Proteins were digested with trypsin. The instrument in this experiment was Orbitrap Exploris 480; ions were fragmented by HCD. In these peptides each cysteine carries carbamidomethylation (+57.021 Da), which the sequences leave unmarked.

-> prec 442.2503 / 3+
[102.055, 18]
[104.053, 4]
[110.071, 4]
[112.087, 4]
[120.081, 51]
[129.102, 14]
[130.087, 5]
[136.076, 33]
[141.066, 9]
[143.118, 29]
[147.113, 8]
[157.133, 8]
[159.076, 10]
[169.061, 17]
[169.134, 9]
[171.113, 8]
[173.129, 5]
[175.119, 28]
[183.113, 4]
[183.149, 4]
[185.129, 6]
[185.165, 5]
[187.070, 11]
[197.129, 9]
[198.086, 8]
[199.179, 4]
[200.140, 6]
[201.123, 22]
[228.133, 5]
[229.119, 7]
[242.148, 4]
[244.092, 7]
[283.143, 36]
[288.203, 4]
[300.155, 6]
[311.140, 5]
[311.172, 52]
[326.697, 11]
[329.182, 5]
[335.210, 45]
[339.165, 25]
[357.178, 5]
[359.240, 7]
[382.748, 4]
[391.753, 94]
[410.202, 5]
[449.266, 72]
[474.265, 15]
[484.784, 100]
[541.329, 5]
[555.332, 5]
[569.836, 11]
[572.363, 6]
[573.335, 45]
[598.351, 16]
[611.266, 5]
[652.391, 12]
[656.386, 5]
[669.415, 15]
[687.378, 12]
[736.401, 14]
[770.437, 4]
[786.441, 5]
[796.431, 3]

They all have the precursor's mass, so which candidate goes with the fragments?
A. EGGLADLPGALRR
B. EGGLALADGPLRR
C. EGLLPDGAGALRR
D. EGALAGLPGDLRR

A
Matches among the b and y ions: 13 for A, 9 for B, 6 for C and 4 for D.

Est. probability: 99%
Ions assigned: 102.06 (a1) | 112.09 (imm R-NH3) | 143.12 (int GL-CO) | 157.13 (int LA-CO) | 159.08 (a2) | 169.06 (b2-H2O) | 171.11 (int GL) | 175.12 (y1) | 185.13 (int LA) | 187.07 (b2) | 201.12 (int DL-CO) | 228.13 (int GGL) | 229.12 (int DL) | 242.15 (int GLA) | 244.09 (b3) | 300.16 (int LAD) | 326.70 (y6-NH3++) | 329.18 (a4) | 335.21 (y6++) | 339.17 (b4-H2O) | 357.18 (b4) | 391.75 (y7++) | 410.20 (b5-H2O) | 449.27 (y8++) | 484.78 (y9++) | 541.33 (y10++) | 555.33 (y5-NH3) | 569.84 (y11++) | 572.36 (y5) | 598.35 (y12++) | 652.39 (y6-NH3) | 669.42 (y6)